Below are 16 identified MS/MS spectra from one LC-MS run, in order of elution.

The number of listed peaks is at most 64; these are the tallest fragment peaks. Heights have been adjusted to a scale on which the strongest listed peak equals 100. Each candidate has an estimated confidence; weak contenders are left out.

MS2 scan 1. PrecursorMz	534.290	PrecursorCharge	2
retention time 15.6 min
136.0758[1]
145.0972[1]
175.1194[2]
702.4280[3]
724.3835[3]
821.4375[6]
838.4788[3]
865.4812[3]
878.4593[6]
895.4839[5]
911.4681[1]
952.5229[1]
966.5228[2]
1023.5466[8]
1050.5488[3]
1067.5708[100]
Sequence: TAGPPNARQR (90%)
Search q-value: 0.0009
Order not shown by the fragments: P4-Q9
Peak assignments:
175.12  y1
838.48  y7
895.48  y8
966.52  y9
724.38  y6-NH3
821.44  y7-NH3
878.46  y8-NH3
145.10  a2
1067.57  precursor

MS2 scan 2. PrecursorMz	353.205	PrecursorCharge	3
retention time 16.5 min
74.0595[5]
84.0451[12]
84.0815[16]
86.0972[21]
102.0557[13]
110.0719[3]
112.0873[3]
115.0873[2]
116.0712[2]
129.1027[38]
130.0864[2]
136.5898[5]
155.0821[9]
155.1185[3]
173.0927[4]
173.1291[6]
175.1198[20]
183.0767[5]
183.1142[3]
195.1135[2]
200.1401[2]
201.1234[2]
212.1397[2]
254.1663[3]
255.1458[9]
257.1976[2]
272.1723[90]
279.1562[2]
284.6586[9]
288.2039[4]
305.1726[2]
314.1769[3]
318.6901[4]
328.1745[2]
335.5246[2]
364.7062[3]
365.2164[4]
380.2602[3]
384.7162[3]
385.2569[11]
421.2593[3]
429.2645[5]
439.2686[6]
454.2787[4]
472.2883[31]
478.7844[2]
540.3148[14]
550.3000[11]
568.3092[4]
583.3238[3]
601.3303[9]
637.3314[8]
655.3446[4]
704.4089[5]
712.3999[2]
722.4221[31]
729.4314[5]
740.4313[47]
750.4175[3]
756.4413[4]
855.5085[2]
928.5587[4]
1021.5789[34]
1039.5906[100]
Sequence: EAKKESLPR (99%)
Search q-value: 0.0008
Order not shown by the fragments: none
Peak assignments:
175.12  y1
272.17  y2
136.59  y2^2
385.26  y3
472.29  y4
601.33  y5
729.43  y6
365.22  y6^2
429.26  y7^2
928.56  y8
255.15  y2-NH3
454.28  y4-H2O
583.32  y5-H2O
712.40  y6-NH3
183.08  b2-H2O
439.27  b4-H2O
568.31  b5-H2O
284.66  b5-H2O^2
655.34  b6-H2O
328.17  b6-H2O^2
384.72  b7-H2O^2
102.06  a1
173.09  a2
173.13  int. SL-CO
183.11  int. SL-H2O
200.14  int. AK
201.12  int. SL
257.20  int. KK
84.05  imm. E-H2O
84.08  imm. K-NH3
86.10  imm. L/I
112.09  imm. R-NH3

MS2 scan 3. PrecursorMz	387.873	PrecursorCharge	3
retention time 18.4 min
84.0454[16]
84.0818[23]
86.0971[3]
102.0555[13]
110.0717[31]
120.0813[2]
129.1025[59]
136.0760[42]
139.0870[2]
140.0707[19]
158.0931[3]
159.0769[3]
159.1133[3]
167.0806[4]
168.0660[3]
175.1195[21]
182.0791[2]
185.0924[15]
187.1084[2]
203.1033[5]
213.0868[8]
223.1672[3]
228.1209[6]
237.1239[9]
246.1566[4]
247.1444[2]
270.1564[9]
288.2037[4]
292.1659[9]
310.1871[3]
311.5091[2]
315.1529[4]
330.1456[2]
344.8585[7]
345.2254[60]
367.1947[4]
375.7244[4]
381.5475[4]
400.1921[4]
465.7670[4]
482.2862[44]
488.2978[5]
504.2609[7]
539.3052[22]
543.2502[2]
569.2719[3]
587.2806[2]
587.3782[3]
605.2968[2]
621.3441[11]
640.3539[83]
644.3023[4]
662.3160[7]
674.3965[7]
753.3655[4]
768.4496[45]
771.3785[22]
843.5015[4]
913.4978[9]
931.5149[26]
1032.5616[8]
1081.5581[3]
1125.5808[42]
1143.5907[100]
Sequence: ETYKTGHGLR (99%)
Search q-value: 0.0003
Order not shown by the fragments: none
Peak assignments:
175.12  y1
288.20  y2
345.23  y3
482.29  y4
539.31  y5
270.16  y5^2
640.35  y6
768.45  y7
931.51  y8
1032.56  y9
344.86  y9^3
158.09  y1-NH3
375.72  y7-H2O^2
913.50  y8-H2O
213.09  b2-H2O
605.30  b5-H2O
662.32  b6-H2O
400.19  b7-H2O^2
102.06  a1
203.10  a2
159.08  int. TG
292.17  int. YK
84.05  imm. E-H2O
84.08  imm. K-NH3
86.10  imm. L/I
110.07  imm. H
136.08  imm. Y

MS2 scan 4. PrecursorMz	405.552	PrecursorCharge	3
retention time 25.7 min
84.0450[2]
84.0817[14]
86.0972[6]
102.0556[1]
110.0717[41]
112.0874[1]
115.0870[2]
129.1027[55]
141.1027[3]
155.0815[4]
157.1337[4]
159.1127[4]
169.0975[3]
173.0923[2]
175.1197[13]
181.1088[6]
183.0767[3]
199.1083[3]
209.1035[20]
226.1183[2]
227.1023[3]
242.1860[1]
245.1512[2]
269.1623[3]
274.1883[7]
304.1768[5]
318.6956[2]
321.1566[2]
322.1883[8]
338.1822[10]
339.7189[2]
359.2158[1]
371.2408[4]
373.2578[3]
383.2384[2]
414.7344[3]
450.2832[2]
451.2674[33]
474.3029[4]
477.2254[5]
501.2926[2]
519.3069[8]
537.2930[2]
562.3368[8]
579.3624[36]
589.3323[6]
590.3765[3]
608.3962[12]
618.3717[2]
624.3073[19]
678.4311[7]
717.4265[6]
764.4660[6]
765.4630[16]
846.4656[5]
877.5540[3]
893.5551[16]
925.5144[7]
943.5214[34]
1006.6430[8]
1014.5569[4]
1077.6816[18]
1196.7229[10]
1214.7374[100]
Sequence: EAAPEKDTVVR (99%)
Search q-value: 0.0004
Order not shown by the fragments: E1-A2
Peak assignments:
175.12  y1
274.19  y2
373.26  y3
474.30  y4
589.33  y5
717.43  y6
359.22  y6^2
846.47  y7
943.52  y8
1014.56  y9
414.73  y7-H2O^2
925.51  y8-H2O
183.08  b2-H2O
102.06  a1
173.09  a2
84.05  imm. E-H2O
84.08  imm. K-NH3
112.09  imm. R-NH3
Probably mixed in: HAIKSVKIYR [z=3] - b2 209.10, b3 322.19, y2 338.18, b4 450.28, y3 451.27, y4 579.36, y5 678.43, y6 765.46, y7 893.56, y8 1006.64, y9 1077.68

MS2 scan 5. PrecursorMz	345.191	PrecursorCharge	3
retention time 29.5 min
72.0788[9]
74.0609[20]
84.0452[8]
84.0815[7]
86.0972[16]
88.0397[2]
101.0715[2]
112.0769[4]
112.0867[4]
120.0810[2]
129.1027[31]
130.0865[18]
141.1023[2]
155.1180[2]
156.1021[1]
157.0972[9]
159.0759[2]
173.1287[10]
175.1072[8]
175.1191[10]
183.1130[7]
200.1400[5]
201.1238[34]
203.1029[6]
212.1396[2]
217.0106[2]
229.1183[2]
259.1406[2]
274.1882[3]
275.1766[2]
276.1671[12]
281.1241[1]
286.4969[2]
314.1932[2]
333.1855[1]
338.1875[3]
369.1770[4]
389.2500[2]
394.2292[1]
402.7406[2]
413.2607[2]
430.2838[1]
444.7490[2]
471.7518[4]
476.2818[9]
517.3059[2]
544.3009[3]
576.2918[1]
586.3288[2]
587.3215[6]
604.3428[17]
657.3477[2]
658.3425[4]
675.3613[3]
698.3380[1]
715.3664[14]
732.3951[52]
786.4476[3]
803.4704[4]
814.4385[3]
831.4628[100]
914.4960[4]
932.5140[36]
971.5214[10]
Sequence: TTVGNMVRR (99%)
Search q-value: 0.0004
Order not shown by the fragments: N5-M6, V7-R8
Peak assignments:
175.12  y1
430.28  y3
675.36  y5
338.19  y5^2
732.40  y6
831.46  y7
932.51  y8
203.10  b2
314.19  y2-NH3
413.26  y3-NH3
544.30  y4-NH3
658.34  y5-NH3
715.37  y6-NH3
814.44  y7-NH3
914.50  y8-H2O
74.06  a1
175.11  a2
129.10  int. VG-CO
157.10  int. VG
173.13  int. TV-CO
183.11  int. TV-H2O
201.12  int. TV
72.08  imm. V
112.09  imm. R-NH3

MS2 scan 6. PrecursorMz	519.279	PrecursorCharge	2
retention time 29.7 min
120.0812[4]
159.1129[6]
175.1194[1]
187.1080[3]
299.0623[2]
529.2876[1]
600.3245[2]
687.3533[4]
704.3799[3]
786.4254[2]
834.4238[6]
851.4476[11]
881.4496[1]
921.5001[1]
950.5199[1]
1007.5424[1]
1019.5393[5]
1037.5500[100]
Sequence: SVFSASARGR (90%)
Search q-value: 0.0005
Order not shown by the fragments: S4-G9
Peak assignments:
175.12  y1
704.38  y7
851.45  y8
950.52  y9
187.11  b2
529.29  y5-NH3
600.32  y6-NH3
687.35  y7-NH3
834.42  y8-NH3
159.11  a2
1037.55  precursor
120.08  imm. F

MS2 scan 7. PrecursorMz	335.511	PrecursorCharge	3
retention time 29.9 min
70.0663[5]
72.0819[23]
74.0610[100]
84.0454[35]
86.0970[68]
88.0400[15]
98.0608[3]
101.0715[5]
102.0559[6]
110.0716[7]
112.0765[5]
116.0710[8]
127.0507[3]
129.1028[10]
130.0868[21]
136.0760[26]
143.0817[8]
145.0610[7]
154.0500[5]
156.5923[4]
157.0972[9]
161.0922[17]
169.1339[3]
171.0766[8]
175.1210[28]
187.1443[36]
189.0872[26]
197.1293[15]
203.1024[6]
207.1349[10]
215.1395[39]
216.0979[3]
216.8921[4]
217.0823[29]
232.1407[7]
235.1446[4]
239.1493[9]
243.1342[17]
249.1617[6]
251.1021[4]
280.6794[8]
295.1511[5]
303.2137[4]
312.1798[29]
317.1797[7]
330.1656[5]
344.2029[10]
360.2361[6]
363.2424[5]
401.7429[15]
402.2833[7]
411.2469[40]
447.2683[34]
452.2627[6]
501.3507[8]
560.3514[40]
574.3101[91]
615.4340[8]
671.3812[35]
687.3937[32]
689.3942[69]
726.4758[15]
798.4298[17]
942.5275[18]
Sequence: TSEIYVHR (99%)
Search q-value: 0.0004
Order not shown by the fragments: T1-S2
Peak assignments:
175.12  y1
312.18  y2
156.59  y2^2
411.25  y3
574.31  y4
687.39  y5
344.20  y5^2
189.09  b2
295.15  y2-NH3
798.43  y6-H2O
171.08  b2-H2O
74.06  a1
161.09  a2
215.14  int. EI-CO
217.08  int. SE
243.13  int. EI
330.17  int. SEI
72.08  imm. V
84.05  imm. E-H2O
86.10  imm. L/I
102.06  imm. E
110.07  imm. H
136.08  imm. Y
Probably mixed in: TTIEISKGR [z=3] - b2 203.10, y2 232.14, y3 360.24, y4 447.27, y5 560.35, y6 689.39

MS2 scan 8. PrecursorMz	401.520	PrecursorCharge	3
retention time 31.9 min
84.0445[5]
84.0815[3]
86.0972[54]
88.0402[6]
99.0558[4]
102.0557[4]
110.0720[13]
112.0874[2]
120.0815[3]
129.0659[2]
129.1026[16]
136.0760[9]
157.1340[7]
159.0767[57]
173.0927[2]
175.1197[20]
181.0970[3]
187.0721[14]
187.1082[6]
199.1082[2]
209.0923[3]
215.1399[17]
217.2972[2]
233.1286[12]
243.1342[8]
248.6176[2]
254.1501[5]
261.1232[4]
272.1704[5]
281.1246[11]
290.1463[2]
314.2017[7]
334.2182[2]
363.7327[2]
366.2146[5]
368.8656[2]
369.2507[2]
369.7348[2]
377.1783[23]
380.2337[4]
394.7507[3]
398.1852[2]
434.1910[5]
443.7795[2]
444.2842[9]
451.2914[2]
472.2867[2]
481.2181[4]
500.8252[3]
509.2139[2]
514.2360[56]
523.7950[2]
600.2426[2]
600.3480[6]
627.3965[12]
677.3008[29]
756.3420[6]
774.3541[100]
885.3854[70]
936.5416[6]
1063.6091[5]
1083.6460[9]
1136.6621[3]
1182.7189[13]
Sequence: DAIEPYHSDR (99%)
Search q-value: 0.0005
Order not shown by the fragments: D1-A2, I3-E4
Peak assignments:
175.12  y1
290.15  y2
377.18  y3
514.24  y4
677.30  y5
774.35  y6
187.07  b2
248.62  y4-H2O^2
756.34  y6-H2O
885.39  y7-H2O
88.04  a1
159.08  a2
215.14  int. IE-CO
233.13  int. PY-CO
243.13  int. IE
261.12  int. PY
398.19  int. PYH
600.24  int. PYHSD
84.04  imm. E-H2O
86.10  imm. L/I
102.06  imm. E
110.07  imm. H
112.09  imm. R-NH3
136.08  imm. Y

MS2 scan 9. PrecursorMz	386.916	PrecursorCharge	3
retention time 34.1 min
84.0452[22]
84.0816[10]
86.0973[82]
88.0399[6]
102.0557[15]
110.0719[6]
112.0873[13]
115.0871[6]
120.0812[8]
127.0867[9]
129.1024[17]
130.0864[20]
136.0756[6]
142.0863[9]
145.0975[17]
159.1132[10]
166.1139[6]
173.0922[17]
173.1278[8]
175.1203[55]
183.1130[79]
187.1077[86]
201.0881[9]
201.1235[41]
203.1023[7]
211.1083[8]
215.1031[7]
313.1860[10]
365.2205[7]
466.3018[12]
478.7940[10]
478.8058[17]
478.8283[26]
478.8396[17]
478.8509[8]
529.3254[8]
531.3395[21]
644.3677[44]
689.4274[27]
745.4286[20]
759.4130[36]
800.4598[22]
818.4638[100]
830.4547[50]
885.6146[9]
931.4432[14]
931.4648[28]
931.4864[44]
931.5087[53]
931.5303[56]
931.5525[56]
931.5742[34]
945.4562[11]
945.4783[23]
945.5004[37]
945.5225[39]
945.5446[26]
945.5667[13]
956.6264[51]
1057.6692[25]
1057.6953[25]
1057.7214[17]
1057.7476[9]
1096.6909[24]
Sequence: TTILGKLTRR (85%)
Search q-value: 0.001
Order not shown by the fragments: I3-T8
Peak assignments:
175.12  y1
166.11  y2^2
956.63  y8
478.83  y8^2
1057.70  y9
203.10  b2
84.08  imm. K-NH3
86.10  imm. L/I
112.09  imm. R-NH3

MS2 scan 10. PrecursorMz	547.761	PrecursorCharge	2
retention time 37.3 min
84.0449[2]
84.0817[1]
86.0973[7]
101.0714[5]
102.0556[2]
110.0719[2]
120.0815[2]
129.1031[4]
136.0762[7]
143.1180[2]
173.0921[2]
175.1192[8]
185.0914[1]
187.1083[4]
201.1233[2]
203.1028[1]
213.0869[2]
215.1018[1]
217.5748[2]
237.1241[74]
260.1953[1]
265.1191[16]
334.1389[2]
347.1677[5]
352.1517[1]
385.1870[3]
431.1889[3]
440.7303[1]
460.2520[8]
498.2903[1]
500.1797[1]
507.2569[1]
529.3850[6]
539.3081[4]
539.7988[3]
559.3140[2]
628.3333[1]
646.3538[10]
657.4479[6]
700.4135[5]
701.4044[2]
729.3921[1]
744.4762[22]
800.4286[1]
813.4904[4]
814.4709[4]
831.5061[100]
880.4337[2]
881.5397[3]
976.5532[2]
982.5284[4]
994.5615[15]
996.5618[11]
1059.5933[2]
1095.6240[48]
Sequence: ETAM(+15.99)SVIGDR (90%)
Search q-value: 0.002
Order not shown by the fragments: E1-M4, S5-V6, G8-D9
Peak assignments:
175.12  y1
347.17  y3
460.25  y4
646.35  y6
729.39  y7-CH4SO
800.43  y8-CH4SO
213.09  b2-H2O
102.06  a1
203.10  a2
84.04  imm. E-H2O
86.10  imm. L/I

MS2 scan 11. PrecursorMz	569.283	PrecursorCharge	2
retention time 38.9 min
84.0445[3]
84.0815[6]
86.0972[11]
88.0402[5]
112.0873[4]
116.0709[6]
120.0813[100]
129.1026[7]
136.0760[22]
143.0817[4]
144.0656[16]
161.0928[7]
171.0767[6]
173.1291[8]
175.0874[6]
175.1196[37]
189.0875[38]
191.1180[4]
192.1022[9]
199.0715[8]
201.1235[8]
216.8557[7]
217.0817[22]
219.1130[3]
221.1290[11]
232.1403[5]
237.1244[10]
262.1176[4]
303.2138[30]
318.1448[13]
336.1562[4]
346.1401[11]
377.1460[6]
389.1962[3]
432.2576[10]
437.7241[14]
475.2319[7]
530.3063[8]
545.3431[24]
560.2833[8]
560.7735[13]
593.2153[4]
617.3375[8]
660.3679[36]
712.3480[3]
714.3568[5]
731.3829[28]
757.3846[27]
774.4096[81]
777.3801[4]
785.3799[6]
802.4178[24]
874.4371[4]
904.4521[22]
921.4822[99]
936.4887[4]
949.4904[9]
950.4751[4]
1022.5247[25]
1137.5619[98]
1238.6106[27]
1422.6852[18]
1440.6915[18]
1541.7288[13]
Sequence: DTFNDIEKR (99%)
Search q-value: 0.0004
Order not shown by the fragments: none
Peak assignments:
175.12  y1
303.21  y2
432.26  y3
545.34  y4
660.37  y5
774.41  y6
921.48  y7
1022.52  y8
217.08  b2
593.22  b5
757.38  y6-NH3
904.45  y7-NH3
199.07  b2-H2O
346.14  b3-H2O
88.04  a1
189.09  a2
336.16  a3
560.28  precursor-H2O^2
560.77  precursor-NH3^2
262.12  int. FN
377.15  int. FND
84.04  imm. E-H2O
84.08  imm. K-NH3
86.10  imm. L/I
112.09  imm. R-NH3
120.08  imm. F

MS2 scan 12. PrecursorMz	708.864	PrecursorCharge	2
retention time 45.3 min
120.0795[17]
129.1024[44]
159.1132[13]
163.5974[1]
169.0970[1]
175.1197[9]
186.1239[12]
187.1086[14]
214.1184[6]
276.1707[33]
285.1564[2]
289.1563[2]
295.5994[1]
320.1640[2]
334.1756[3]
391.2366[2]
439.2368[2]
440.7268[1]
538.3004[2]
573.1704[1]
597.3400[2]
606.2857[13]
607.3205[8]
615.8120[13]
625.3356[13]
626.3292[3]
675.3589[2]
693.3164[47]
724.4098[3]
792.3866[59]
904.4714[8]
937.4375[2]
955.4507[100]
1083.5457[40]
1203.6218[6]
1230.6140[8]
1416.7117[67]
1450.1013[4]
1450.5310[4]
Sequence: SVFKYVSGSSAER (99%)
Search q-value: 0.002
Order not shown by the fragments: S1-V2, G8-E12
Peak assignments:
175.12  y1
606.29  y6
693.32  y7
792.39  y8
955.45  y9
1083.55  y10
1230.61  y11
615.81  y11^2
187.11  b2
334.18  b3
625.34  b5
724.41  b6
937.44  y9-H2O
169.10  b2-H2O
607.32  b5-H2O
159.11  a2
597.34  a5
1416.71  precursor
276.17  int. FK
391.24  int. KYV
439.24  int. FKY
538.30  int. VFKY
120.08  imm. F

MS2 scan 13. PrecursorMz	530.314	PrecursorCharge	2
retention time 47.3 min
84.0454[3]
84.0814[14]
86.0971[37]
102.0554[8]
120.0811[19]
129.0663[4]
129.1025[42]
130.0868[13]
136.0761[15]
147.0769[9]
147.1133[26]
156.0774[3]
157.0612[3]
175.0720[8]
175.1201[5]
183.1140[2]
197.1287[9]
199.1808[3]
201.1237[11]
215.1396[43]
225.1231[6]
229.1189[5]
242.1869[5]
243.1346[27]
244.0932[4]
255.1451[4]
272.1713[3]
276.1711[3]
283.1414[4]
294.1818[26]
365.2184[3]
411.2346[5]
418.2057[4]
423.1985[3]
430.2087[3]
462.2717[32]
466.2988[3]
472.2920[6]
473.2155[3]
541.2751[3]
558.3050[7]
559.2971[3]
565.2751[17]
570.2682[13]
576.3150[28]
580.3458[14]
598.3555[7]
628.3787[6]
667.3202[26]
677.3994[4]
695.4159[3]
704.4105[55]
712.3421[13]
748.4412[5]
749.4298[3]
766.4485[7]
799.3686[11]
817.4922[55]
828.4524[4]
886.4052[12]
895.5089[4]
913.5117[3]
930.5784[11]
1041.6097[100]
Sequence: ELIKNPAFK (99%)
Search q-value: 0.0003
Order not shown by the fragments: none
Peak assignments:
147.11  y1
294.18  y2
365.22  y3
462.27  y4
576.32  y5
704.41  y6
817.49  y7
930.58  y8
243.13  b2
598.36  b5
695.42  b6
766.45  b7
913.51  b8
129.10  y1-H2O
130.09  y1-NH3
276.17  y2-H2O
225.12  b2-H2O
466.30  b4-H2O
580.35  b5-H2O
677.40  b6-H2O
748.44  b7-H2O
895.51  b8-H2O
102.06  a1
215.14  a2
242.19  int. IK
283.14  int. NPA
411.23  int. KNPA
430.21  int. NPAF
84.05  imm. E-H2O
84.08  imm. K-NH3
86.10  imm. L/I
120.08  imm. F

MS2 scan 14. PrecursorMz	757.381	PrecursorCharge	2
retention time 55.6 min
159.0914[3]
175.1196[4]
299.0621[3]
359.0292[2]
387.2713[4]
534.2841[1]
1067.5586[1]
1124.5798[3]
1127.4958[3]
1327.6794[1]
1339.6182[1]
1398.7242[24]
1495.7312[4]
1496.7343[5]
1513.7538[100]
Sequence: DAWGPGNSARDVLR (90%)
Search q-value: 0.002
Order not shown by the fragments: W3-D11, V12-L13
Peak assignments:
175.12  y1
387.27  y3
1327.68  y12
1398.72  y13
1127.50  b11
1339.62  b13
1067.56  y10-NH3
534.28  y10-NH3^2
1124.58  y11-NH3
1513.75  precursor
159.09  imm. W

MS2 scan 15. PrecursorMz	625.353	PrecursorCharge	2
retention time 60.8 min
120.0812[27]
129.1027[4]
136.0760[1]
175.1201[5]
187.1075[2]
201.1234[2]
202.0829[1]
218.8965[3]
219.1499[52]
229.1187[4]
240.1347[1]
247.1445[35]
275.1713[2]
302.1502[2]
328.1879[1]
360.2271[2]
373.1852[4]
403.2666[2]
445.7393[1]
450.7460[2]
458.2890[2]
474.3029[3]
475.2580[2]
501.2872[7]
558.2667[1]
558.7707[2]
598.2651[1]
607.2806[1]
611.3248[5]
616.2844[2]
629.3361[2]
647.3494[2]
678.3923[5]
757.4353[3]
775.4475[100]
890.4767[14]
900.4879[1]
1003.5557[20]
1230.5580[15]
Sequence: FVIDPGFAKQK (99%)
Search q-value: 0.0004
Order not shown by the fragments: F1-V2, Q10-K11
Peak assignments:
275.17  y2
403.27  y3
474.30  y4
678.39  y6
775.45  y7
890.48  y8
445.74  y8^2
1003.56  y9
247.14  b2
360.23  b3
475.26  b4
629.34  b6
129.10  y1-H2O
611.32  b6-H2O
219.15  a2
201.12  int. ID-CO
229.12  int. ID
302.15  int. PGF
328.19  int. VID
373.19  int. PGFA
120.08  imm. F

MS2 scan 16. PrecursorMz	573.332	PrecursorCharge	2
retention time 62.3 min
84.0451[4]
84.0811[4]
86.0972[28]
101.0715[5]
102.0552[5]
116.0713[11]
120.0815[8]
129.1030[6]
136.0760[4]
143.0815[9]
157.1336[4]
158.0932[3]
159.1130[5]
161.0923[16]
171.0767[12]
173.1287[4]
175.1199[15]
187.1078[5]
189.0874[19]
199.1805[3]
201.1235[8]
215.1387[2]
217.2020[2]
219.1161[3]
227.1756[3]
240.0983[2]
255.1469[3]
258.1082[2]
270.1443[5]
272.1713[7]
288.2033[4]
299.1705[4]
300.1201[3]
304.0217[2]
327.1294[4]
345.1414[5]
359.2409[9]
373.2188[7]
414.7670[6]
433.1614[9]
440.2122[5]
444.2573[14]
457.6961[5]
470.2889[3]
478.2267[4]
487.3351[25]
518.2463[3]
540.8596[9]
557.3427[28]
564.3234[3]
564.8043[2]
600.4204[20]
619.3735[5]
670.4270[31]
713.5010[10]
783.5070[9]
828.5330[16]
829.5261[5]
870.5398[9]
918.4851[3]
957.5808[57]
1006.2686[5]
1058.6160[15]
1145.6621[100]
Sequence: STEDLIKALR (99%)
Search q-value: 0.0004
Order not shown by the fragments: none
Peak assignments:
175.12  y1
288.20  y2
359.24  y3
487.34  y4
600.42  y5
713.50  y6
828.53  y7
414.77  y7^2
957.58  y8
1058.62  y9
189.09  b2
433.16  b4
158.09  y1-NH3
470.29  y8-H2O^2
171.08  b2-H2O
300.12  b3-H2O
161.09  a2
564.32  precursor-H2O^2
1145.66  precursor
199.18  int. LI-CO
227.18  int. LI
84.05  imm. E-H2O
84.08  imm. K-NH3
86.10  imm. L/I
102.06  imm. E

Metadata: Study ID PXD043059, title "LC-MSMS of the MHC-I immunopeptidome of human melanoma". Organism: Homo sapiens. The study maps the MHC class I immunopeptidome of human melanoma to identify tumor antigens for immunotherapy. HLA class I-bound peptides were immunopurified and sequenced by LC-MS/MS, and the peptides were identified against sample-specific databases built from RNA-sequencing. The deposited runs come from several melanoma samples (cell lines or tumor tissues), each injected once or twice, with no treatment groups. Sample conditions: extract: MHC class I immunoprecipitated peptides. No enzymatic digestion preceded the measurement of these peptides. Mass spectrometer: orbitrap.